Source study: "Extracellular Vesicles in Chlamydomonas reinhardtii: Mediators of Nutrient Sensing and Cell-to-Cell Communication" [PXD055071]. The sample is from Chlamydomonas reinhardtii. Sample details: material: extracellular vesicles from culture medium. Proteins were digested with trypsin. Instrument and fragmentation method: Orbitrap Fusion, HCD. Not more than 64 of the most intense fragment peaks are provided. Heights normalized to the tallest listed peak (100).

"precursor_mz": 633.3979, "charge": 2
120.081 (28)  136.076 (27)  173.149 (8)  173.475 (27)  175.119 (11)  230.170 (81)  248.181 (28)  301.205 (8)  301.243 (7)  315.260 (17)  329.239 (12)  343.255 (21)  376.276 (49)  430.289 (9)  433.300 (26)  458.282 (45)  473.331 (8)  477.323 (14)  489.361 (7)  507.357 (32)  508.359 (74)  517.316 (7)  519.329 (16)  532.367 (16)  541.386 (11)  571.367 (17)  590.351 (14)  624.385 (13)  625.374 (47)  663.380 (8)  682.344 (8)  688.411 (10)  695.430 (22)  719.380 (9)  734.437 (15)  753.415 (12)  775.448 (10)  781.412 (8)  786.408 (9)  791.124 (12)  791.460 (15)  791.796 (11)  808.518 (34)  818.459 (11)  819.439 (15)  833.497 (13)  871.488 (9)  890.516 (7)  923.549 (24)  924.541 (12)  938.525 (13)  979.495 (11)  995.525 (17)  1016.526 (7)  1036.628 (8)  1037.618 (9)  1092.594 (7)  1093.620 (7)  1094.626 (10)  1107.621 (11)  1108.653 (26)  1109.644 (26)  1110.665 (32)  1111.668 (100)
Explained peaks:
136.076 imm. Y
230.170 tag ion
315.260 a1
343.255 b1
376.276 y1
430.289 a2
433.300 y2
458.282 b2
532.367 y3
571.367 b3
624.385 p-H2O^2+
695.430 y4
734.437 b4
808.518 y5
833.497 b5
890.516 b6
923.549 y6
Proposed sequence: [TMT6plex]-IDLYVGK[TMT6plex]
Posterior probability: 0.99
Chemical formula: C54[13C]8H102N10[15N]2O15
Share of listed intensity explained: 35%
Cleavages seen: 6 of 6
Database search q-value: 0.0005
Residues whose order the peaks leave open: none